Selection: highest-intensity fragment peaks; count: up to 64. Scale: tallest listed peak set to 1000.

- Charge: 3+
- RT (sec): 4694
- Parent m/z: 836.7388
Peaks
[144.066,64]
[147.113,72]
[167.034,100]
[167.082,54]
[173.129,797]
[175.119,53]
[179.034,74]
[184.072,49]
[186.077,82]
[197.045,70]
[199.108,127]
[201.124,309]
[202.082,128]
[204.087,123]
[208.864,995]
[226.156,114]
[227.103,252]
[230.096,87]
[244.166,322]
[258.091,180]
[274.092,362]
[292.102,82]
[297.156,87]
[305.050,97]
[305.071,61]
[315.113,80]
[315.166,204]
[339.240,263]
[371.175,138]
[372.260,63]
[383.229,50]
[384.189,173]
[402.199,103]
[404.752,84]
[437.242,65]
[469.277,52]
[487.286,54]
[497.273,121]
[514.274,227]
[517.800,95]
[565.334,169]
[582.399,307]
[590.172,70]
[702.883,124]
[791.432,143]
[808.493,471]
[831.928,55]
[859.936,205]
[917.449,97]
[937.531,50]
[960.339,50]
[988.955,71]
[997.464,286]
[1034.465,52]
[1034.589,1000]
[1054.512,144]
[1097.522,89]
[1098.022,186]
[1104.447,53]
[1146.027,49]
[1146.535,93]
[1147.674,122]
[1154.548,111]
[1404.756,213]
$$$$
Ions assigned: 147.113 = y1, 173.129 = a2, 184.072 = int(NS-H2O), 199.108 = int(PE-CO), 201.124 = b2, 202.082 = int(NS), 226.156 = y2-H2O, 227.103 = int(PE), 230.096 = int(PC[Carbamidomethyl]-CO), 244.166 = y2, 258.091 = int(PC[Carbamidomethyl]), 297.156 = b3-H2O, 315.113 = int(GPC[Carbamidomethyl]), 315.166 = b3, 339.240 = int(PLK), 371.175 = int(PC[Carbamidomethyl]L), 372.260 = y3, 384.189 = b4-H2O, 402.199 = b4, 404.752 = y7++, 437.242 = int(LPEP), 497.273 = b5-H2O, 517.800 = y9++, 565.334 = y10-H2O++, 582.399 = y5, 702.883 = y12++, 808.493 = y7, 859.936 = y15++, 917.449 = y16++, 937.531 = y8, 988.955 = y17-NH3++, 997.464 = y17++, 1034.589 = y9, 1097.522 = y19++, 1098.022 = y19++ 13C, 1104.447 = b10, 1146.027 = y20-NH3++, 1146.535 = y20-NH3++ 13C, 1147.674 = y10, 1154.548 = y20++, 1404.756 = y12
Possible sequences: {"SLNSLC[Carbamidomethyl]DGPC[Carbamidomethyl]PC[Carbamidomethyl]LPEPEPLKPK": "confident, 99%"}
Elemental formula: C107H174N28O35S3
Theoretical neutral mass: 2507.1859 Da
Precursor error: +3.5 ppm
Explained intensity: 71%
Cleavages seen: 15 of 21
Order not fixed by the main ion series: S1-L2, G8-C10, P11-C12, P16-E17, P18-L19

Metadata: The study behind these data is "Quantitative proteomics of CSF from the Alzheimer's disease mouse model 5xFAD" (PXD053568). The analysed material came from Mus musculus. Experimental condition: material: cerebrospinal fluid. Proteins were subjected to digestion with trypsin. Setup: Q Exactive HF, HCD.